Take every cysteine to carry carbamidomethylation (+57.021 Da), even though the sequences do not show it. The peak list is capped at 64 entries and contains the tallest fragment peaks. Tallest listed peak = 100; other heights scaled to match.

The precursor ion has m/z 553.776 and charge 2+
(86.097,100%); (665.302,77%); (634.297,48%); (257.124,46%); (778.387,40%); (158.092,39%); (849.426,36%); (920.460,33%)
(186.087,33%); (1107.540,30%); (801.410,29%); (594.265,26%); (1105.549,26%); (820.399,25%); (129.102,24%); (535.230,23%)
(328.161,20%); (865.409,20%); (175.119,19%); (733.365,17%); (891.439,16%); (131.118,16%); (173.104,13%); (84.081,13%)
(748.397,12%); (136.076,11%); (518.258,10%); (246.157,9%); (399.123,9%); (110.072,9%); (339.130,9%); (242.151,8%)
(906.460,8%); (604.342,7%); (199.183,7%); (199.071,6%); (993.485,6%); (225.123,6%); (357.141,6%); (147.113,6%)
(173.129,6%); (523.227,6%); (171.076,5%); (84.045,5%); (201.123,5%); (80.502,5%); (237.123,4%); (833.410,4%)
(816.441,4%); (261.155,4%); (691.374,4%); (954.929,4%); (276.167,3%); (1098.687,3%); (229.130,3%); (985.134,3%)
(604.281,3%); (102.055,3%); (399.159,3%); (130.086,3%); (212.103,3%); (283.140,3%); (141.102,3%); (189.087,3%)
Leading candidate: IQSLM(+15.99)ANADK (90%)
Molecular formula: C45H79N13O17S
Calculated monoisotopic mass: 1105.5438 Da
Matched intensity: 40%
Protein match: Spectrin alpha chain (A0A5K4F8H0)
Location: 1446-1455
Precursor neutral mass: 1105.537 Da
Order not fixed by the main ion series: A6-D9
Fragment assignments: y1 = 147.113; y5 = 518.258; y6 = 665.302; y7 = 778.387; y8 = 865.409; y9 = 993.485; b2 = 242.151; y1-H2O = 129.102; y1-NH3 = 130.086; y8-CH4SO = 801.410; b2-NH3 = 225.123; internal ANA = 257.124; imm. Q-NH3 = 84.045; imm. K-NH3 = 84.081; imm. L/I = 86.097
Likely interfering peptide: ESASVVCEAR (2+), giving y1 = 175.119; y2 = 246.157; y4 = 535.230; y5 = 634.297; y6 = 733.365; y7 = 820.399; y8 = 891.439

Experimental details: Sample: Schistosoma mansoni. The sample: material: esophageal fragment; time: adult, 45 days after mouse infection. Enzyme: trypsin.